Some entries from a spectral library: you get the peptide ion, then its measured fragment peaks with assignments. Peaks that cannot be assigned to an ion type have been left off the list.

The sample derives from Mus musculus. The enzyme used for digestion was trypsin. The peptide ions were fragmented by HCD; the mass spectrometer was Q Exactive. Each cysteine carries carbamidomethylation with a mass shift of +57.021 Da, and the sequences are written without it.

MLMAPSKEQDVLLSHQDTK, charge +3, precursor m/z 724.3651
173.13 10 int(LS-CO)
185.09 6 int(PS)
199.18 10 int(LL-CO)
201.12 16 int(LS)
217.14 100 a2
227.18 15 int(LL)
245.13 73 b2
248.16 34 y2
296.20 10 int(LLS-H2O)
313.19 15 int(PSK)
314.21 7 int(LLS)
376.17 27 b3
442.23 7 int(PSKE)
468.18 7 int(SHQD)
474.22 6 y4-NH3
491.25 12 y4
628.31 24 y5
685.31 15 int(PSKEQD)
715.34 44 y6
770.90 7 y13++
814.42 6 y14++
828.42 31 y7
853.94 7 y15-H2O++
854.44 10 y15-NH3++
862.94 54 y15++
898.46 27 y16++
941.50 25 y8
963.98 26 y17++
1040.58 10 y9
1131.53 10 b10
1155.60 10 y10
1230.60 6 b11
1412.70 10 y12
Probability correct: 0.99

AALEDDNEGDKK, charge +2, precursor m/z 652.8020
102.06 41 immonium E
115.09 54 a2
129.10 100 y1-H2O
130.09 32 y1-NH3
143.08 70 b2
147.11 61 y1
157.13 45 int(AL-CO)
185.13 31 int(AL)
187.07 11 int(EG)
215.14 29 int(LE-CO)
243.13 53 int(LE)
256.17 37 b3
275.21 67 y2
447.26 11 y4
525.22 18 y9++
581.76 78 y10++
617.28 21 y11++
690.34 27 y6
805.37 39 y7
903.37 13 y8-NH3
920.39 96 y8
1031.43 31 y9-H2O
1049.44 88 y9
1162.51 40 y10
Probability correct: 0.99